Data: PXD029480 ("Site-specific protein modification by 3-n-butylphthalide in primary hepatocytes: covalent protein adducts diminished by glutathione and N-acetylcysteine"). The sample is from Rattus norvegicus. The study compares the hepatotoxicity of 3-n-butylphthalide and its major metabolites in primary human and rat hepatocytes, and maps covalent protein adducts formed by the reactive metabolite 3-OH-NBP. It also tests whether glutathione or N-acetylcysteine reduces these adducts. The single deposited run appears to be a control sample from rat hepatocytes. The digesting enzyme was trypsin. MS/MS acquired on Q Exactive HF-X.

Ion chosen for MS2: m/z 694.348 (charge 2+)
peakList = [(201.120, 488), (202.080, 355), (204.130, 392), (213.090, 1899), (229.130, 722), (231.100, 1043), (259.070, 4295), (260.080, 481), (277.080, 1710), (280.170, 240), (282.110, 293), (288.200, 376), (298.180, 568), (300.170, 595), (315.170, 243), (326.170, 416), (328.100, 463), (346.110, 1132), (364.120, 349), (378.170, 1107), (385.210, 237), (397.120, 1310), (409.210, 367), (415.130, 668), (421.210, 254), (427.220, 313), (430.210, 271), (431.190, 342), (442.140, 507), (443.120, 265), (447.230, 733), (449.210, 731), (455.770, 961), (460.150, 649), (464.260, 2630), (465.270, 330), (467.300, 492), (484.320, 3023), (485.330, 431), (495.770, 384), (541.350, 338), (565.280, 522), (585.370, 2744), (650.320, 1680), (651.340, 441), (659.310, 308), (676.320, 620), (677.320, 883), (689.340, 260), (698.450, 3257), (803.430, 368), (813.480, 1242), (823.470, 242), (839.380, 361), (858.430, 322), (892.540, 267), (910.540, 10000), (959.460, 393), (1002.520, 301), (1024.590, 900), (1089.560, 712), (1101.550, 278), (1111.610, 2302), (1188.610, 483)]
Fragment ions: {"910.540": "y8", "259.070": "b2-18", "698.450": "y6", "484.320": "y4", "585.370": "y5", "1111.610": "y10", "277.080": "b2", "813.480": "y7", "346.110": "b3-18", "455.770": "y8^2+", "1024.590": "y9", "460.150": "b4-18", "467.300": "y4-17", "326.170": "int PDI", "288.200": "y2", "202.080": "int SN", "364.120": "b3", "427.220": "int PDIT", "892.540": "y8-18"}
Putative IDs: {"EM(+15.99)SNPDITPVLR": 0.99}
Modifications: oxidation on M2 | Elemental formula: C58H98N16O21S | Calculated mass: 1386.6813 Da | Backbone bonds with an ion: 8 of 11 | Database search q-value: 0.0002 | Organism: Rattus norvegicus | Stretches of unproven order: E1-M2, P9-V10, L11-R12